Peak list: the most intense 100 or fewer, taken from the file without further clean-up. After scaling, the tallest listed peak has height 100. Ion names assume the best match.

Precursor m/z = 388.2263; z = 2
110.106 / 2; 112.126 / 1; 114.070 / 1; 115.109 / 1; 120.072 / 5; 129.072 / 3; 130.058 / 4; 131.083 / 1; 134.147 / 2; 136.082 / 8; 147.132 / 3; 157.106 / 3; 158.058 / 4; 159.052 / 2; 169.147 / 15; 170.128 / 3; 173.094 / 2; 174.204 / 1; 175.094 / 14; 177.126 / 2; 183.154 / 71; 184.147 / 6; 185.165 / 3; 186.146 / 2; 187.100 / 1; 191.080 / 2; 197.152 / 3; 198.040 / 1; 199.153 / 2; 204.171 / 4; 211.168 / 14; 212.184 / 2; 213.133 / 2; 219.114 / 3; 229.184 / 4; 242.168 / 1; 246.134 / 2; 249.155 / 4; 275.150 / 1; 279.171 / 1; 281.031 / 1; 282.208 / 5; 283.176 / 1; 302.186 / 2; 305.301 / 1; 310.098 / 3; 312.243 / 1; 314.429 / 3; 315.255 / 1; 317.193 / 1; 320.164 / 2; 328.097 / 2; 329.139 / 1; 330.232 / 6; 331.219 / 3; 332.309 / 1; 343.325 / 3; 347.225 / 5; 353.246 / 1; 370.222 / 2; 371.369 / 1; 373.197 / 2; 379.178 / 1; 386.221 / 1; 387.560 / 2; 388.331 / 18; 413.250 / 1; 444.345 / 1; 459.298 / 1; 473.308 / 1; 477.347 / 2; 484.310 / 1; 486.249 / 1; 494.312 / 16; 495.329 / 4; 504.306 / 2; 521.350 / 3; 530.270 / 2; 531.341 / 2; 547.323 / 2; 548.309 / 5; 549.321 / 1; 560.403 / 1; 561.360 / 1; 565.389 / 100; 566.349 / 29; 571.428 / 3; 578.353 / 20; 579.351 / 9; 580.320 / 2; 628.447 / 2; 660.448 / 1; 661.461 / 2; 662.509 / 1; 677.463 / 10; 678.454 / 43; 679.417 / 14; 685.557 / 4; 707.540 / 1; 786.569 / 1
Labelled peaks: none made
Top candidate: PIAFTAR
Estimated confidence: 0.60

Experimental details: Experimental condition: run type: standard. The method of fragmentation was HCD. These are synthetic peptides, not a digest.